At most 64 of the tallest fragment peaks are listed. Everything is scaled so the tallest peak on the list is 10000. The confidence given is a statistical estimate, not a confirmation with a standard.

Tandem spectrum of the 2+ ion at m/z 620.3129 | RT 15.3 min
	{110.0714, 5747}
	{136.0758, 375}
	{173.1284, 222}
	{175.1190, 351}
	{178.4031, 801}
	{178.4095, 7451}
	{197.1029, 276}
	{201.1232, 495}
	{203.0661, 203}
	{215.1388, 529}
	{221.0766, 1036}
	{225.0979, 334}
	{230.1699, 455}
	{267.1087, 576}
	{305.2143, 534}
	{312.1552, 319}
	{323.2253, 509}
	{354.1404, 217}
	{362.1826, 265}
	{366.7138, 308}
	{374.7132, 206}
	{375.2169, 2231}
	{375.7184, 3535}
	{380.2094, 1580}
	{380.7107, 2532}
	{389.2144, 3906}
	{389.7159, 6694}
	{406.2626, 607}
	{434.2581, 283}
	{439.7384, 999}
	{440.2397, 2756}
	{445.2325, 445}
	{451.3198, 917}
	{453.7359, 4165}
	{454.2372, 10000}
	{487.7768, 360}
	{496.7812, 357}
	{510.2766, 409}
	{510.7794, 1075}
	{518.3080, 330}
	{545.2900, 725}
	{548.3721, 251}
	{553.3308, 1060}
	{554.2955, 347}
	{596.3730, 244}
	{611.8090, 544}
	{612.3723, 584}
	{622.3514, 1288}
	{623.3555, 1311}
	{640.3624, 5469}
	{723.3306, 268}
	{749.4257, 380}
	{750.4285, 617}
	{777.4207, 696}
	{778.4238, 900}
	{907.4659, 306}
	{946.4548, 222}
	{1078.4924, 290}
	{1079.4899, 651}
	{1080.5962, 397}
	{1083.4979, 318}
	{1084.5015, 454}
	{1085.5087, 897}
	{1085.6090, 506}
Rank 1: (tmtpro)-TFSHELSD
Certainty: 0.95
Runners-up: n/a
Modifications: a TMTpro tag on the N-terminus; Intensity explained: 34%; Cleavages seen: 6 of 7; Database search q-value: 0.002; From protein: Protein disulfide-isomerase A3 (PDIA3, P30101); Observed mass: 1238.611 Da; Peptide ends: one end was not made by the enzyme; Order not shown by the fragments: S7-D8
Fragment annotation:
- 221.0766: y2+
- 406.2626: b1+
- 553.3308: b2+
- 640.3624: b3+
- 777.4207: b4+
- 389.2144: b4++
- 453.7359: b5++
- 510.2766: b6++
- 203.0661: y2-H2O+
- 622.3514: b3-H2O+
- 380.2094: b4-H2O++
- 612.3723: a3+
- 749.4257: a4+
- 354.1404: internal SHE
- 110.0714: imm(H)
- 305.2143: tag ion

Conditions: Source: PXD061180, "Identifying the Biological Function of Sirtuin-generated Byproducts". The biological material was derived from Homo sapiens. The sample: strain: HCT116; material: cell lysate; extract: soluble fraction after 48-58 °C heat gradient; multiplexed treatments: water control, O-acetyl-ADP-ribose, ADP-ribose, nicotinamide, NAD, AMP (1 mM each). Digest: trypsin. Instrument and fragmentation method: Orbitrap Fusion Lumos, HCD.